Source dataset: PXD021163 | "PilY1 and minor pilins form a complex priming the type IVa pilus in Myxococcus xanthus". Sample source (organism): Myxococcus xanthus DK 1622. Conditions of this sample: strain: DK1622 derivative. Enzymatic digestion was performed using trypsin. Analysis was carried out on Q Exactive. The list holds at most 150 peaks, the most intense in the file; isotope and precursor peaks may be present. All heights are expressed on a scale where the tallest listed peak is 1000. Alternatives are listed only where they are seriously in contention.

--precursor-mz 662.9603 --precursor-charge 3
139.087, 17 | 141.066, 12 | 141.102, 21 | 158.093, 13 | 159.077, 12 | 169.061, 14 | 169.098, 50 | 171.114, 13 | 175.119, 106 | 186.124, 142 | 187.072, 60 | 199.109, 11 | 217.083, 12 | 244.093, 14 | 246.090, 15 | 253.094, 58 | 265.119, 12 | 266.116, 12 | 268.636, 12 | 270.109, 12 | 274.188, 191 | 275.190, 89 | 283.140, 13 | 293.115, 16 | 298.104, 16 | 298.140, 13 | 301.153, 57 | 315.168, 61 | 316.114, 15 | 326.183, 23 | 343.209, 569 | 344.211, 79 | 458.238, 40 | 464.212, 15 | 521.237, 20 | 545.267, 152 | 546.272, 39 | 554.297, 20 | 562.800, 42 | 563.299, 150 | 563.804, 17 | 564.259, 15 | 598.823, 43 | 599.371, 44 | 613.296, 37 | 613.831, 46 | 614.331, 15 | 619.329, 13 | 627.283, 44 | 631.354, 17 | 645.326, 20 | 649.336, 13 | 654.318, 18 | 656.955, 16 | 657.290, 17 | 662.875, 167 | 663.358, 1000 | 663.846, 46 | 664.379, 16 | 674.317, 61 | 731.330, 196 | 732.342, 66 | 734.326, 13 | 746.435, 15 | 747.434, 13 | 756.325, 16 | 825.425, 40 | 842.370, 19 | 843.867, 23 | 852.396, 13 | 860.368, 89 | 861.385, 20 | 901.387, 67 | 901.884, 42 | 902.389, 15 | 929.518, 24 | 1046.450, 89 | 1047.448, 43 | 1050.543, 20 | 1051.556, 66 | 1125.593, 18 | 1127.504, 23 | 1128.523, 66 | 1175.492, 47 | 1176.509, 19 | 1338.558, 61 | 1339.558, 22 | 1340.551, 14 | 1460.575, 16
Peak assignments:
175.119 y1 +R
343.209 y3 +PA
458.238 y4 +D
545.267 y5 +S
674.317 y6 +E
731.330 y7 +G
860.368 y8 +E
1046.450 y10 +GE
1175.492 y11 +E
1338.558 y12 +Y
843.867 y15++ +GYK
901.387 y16++ +D
186.124 b2 +GK
301.153 b3 +D
521.237 b5 +GY
649.336 b6 +K
1127.504 b10
564.259 b10++
158.093 y1-NH3
326.183 y3-NH3
842.370 y8-H2O
169.098 b2-NH3
283.140 b3-H2O
756.325 b14-H2O++
656.955 precursor-H2O+++
159.077 internal-EG-CO
169.061 internal-EG-H2O
187.072 internal-EG
217.083 internal-ES
265.119 internal-YE-CO
293.115 internal-YE
298.104 internal-EGE-H2O
316.114 internal-EGE
344.211 y3 isotope
546.272 y5 isotope
657.290 precursor-H2O+++ isotope
901.884 y16++ isotope
902.389 y16++ 2nd isotope
1047.448 y10 isotope
1339.558 y12 isotope
1340.551 y12 2nd isotope
Hits: {"GKDGYKYEGEEGESDPAR": 0.99}
Mods: none | Calculated mass: 1985.8603 Da | Precursor error: -0.6 ppm | Cleavages seen: 13 of 17 | Protein: 1,4-dihydroxy-2-naphthoyl-CoA synthase (menB, Q1D7L6) | Observed mass: 1985.859 Da | Order not shown by the fragments: G1-K2, G4-Y5, G9-E10, P16-A17